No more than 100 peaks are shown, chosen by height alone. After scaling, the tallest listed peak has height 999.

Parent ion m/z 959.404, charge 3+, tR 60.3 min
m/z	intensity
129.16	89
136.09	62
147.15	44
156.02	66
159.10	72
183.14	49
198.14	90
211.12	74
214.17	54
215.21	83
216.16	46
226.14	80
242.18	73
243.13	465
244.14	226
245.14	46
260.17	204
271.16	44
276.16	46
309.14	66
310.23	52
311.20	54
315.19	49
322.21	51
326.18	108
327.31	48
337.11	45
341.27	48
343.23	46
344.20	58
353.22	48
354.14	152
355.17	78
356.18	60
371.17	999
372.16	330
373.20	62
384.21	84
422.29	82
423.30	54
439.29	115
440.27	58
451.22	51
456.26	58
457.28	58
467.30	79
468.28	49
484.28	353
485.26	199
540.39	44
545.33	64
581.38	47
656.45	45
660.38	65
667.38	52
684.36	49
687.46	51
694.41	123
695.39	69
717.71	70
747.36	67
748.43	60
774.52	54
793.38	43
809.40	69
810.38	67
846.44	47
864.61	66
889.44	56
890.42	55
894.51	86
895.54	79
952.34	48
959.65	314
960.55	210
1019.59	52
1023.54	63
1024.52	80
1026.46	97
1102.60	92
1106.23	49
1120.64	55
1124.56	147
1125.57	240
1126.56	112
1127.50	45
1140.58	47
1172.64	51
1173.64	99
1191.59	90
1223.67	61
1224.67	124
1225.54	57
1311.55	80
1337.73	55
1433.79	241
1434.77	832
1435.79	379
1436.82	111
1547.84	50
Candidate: LSQQNLIDC[Carbamidomethyl]SWGYGNNGC[Carbamidomethyl]DGGEEFR
Conf.: fairly confident
Calculated monoisotopic mass: 2875.1926 Da
Bonds covered: 9 of 24
Protein's organism: Exaiptasia diaphana
Stretches of unproven order: L1-Q4, N5-L6, I7-Y13, G14-N16, G17-C18, G21-E22, F24-R25
Fragment assignments:
ion	m/z
y2	322.21
y3	451.22
y6	694.41
y7	809.40
y9	1026.46
y12	1311.55
b4	457.28
b6	684.36
b20(2+)	1120.64
y8-NH3	952.34
b2-H2O	183.14
b3-H2O	311.20
b4-H2O	439.29
b6-NH3	667.38
b8-H2O or y16-NH3(2+)	894.51
imm Y	136.09
imm W	159.10
y6 13C	695.39

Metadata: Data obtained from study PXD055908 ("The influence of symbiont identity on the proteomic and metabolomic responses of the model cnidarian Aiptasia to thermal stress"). Species: Exaiptasia diaphana. Experimental condition: material: host tissue fraction (symbionts removed). Digestion of the proteins employed trypsin. Instrument: Orbitrap Fusion Lumos; fragmentation: HCD. Fragment m/z values are accurate only to about 0.5.